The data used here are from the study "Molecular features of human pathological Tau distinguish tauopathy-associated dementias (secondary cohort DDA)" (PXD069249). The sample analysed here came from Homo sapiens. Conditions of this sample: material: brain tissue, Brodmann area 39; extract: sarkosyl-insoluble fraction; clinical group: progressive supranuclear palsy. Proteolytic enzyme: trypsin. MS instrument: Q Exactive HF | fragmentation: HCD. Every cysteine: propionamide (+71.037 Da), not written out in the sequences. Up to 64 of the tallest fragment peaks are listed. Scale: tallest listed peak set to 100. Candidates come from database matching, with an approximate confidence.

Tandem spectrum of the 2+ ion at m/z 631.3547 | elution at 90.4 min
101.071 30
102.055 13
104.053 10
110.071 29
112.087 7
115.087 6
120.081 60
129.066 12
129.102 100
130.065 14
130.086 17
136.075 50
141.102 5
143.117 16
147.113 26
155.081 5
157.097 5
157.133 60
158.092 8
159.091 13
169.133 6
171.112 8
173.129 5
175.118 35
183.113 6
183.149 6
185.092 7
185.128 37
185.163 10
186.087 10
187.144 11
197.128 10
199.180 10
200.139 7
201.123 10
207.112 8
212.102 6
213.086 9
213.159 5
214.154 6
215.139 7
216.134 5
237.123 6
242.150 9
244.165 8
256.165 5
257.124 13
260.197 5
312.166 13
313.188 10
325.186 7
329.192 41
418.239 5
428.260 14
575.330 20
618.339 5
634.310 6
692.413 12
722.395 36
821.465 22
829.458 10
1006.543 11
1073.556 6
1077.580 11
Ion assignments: 175.118 -> y(1), 329.192 -> y(3), 428.260 -> y(4), 575.330 -> y(5), 722.395 -> y(6), 821.465 -> y(7), 1006.543 -> y(9), 1077.580 -> y(10), 185.128 -> b(2), 256.165 -> b(3), 313.188 -> b(4), 158.092 -> y(1)-NH3, 312.166 -> y(3)-NH3, 157.133 -> a(2), 242.150 -> int. LAG, 257.124 -> int. AGQ, 101.071 -> Imm-Q, 112.087 -> Imm-R-NH3, 120.081 -> Imm-F
Shortlist:
  ALAGQVFFVPGR (0.99)
Modifications: none; Monoisotopic mass: 1260.6979 Da; Error: -2.4 ppm; Explained intensity: 45%; Cleavages seen: 9 of 11; Protein: Hyaluronan and proteoglycan link protein 2 (HAPLN2, Q9GZV7); Residues: 244-255; Species: Homo sapiens; Precursor neutral mass: 1260.695 Da; Cleavage: one end was not made by the enzyme; Residues the ladder does not order: A1-L2, P10-G11